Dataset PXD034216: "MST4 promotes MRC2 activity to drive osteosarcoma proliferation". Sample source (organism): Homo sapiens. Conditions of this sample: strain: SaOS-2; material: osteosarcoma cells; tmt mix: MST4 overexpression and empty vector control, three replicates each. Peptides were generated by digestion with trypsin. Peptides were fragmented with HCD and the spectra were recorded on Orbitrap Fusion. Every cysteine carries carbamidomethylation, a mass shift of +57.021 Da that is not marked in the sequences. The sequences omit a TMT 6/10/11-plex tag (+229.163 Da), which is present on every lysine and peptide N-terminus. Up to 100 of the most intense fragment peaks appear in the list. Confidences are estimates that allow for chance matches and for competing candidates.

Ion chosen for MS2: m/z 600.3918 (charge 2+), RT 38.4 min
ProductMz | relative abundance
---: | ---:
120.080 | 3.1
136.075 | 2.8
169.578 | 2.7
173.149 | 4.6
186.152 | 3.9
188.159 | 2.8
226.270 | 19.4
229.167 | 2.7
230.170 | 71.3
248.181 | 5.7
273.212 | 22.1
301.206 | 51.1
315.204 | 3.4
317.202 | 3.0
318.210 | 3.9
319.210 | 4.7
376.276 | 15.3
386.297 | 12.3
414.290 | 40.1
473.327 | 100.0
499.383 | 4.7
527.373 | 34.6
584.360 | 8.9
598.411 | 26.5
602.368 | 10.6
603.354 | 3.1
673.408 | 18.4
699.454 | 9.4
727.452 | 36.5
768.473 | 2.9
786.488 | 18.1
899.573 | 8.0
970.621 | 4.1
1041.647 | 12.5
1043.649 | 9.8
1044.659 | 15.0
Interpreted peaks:
376.276,y1 +K
473.327,y2 +P
602.368,y3 +E
673.408,y4 +A
786.488,y5 +L
899.573,y6 +I
301.206,b1 +A
414.290,b2 +I
527.373,b3 +L
598.411,b4 +A
727.452,b5 +E
584.360,y3-H2O
768.473,y5-H2O
273.212,a1
386.297,a2
499.383,a3
699.454,a5
230.170,whole tag
Matches:
- AILAEPK: 99%
PTMs: only the fixed ones
Calculated mass: 1198.7691 Da
Bond coverage: 6 of 6
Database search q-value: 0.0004
Observed mass: 1198.769 Da
Order taken from the database: none